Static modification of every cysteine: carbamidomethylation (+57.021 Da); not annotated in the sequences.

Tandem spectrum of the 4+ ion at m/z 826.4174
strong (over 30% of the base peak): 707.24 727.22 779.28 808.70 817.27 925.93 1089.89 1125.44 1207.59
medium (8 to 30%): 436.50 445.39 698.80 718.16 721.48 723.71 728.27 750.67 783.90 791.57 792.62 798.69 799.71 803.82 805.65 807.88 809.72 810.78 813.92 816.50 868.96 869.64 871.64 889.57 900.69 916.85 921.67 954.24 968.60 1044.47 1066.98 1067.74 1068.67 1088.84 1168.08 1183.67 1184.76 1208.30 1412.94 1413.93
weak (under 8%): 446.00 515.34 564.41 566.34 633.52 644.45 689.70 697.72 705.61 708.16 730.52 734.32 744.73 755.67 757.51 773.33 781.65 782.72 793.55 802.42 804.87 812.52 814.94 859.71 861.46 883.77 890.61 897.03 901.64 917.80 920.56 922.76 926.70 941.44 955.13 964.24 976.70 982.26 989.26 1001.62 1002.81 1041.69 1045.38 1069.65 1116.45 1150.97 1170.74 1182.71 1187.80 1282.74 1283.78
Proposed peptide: VHVSEEGTEPEAMLQ[+0.9840]VLGPKPALPAGTEDTAK
Certainty: possible, 45%
Assigned peaks:
721.48 y7
889.57 y9
445.39 y9++
1170.74 y12
727.22 y15++
783.90 y16++
954.24 y19++
1168.08 y23++
779.28 y23+++
968.60 b9
869.64 b16++
925.93 b17++
1207.59 b23++
805.65 b23+++
871.64 y9-H2O
698.80 y14++ or b13++
890.61 y9 iso1

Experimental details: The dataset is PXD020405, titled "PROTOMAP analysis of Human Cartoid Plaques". Origin (species): Homo sapiens. Recorded for this sample: material: carotid atherosclerotic plaque tissue; clinical group: carotid atherosclerosis; method: SDS-PAGE in-gel tryptic digest, label-free LC-MS/MS; fraction: gel band 8. Digestion: trypsin. Ion dissociation was performed by CID. Fragment m/z values are accurate only to about 0.5.